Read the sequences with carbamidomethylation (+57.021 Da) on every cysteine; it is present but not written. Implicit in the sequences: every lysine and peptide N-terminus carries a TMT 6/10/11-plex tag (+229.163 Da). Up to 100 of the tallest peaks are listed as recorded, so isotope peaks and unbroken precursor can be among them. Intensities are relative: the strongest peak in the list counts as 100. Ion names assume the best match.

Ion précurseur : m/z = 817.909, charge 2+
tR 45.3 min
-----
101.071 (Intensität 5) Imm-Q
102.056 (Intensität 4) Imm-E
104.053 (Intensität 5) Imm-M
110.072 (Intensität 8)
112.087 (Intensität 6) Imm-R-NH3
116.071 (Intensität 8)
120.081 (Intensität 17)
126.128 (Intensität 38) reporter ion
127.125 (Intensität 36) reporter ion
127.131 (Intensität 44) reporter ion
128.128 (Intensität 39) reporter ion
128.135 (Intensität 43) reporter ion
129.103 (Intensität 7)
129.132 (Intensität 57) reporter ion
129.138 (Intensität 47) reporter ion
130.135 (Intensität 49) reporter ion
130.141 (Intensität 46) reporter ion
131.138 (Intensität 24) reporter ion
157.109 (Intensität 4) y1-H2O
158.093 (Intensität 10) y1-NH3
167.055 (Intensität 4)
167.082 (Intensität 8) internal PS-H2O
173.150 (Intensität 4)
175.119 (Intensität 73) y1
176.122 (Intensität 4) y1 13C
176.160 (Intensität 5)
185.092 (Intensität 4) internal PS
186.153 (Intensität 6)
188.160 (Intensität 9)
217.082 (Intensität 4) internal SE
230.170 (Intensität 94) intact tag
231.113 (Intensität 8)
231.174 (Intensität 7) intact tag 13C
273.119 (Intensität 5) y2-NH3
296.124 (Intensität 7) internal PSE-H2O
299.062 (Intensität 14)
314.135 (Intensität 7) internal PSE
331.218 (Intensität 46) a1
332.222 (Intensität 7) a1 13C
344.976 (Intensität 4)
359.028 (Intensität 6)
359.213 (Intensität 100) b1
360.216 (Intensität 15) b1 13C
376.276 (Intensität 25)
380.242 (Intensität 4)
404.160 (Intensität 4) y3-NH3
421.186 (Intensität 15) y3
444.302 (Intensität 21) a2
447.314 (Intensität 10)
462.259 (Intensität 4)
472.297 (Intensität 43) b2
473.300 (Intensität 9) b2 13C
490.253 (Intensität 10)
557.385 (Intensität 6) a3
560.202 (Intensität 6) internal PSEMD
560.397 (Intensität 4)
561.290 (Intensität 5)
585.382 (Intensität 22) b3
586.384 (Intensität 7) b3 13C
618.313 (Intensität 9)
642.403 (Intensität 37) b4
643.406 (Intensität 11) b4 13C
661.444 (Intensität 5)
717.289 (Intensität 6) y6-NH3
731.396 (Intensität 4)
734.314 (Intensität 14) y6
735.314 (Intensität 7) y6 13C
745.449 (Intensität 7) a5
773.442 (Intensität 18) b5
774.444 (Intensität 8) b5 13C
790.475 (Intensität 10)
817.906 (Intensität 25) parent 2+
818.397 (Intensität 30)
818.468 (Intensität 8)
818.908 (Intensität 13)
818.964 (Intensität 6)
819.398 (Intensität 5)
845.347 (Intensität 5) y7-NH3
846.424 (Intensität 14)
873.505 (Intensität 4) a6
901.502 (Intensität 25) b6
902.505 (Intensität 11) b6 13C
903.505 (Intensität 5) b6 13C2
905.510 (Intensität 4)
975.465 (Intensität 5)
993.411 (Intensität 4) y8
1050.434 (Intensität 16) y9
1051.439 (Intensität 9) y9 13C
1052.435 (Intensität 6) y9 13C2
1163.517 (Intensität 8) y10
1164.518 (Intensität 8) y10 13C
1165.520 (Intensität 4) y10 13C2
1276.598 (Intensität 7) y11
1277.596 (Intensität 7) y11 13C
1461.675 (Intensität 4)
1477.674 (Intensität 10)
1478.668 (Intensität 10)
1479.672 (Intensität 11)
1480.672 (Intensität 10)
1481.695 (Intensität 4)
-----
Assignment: EILGMQPSEMDR
Estimated confidence: 0.99
Alternatives: none found
Modified residues: only the fixed ones; Calculated monoisotopic mass: 1633.8007 Da; Share of listed intensity explained: 79%; Backbone bonds with an ion: 8 of 11; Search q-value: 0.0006; Observed mass: 1633.803 Da; Residues the ladder does not order: P7-E9, M10-D11

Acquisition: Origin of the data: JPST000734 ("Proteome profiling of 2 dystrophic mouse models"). Species: Mus musculus. Conditions of this sample: strain: C57BL/6 background; material: tibialis anterior muscle; health: mixed: healthy and Duchenne muscular dystrophy models; multiplexed genotypes: wild type, mdx, mdx52 (3 mice each); fraction: IEF fraction 22. The digesting enzyme was trypsin. MS2 spectra: HCD, acquired on Q Exactive.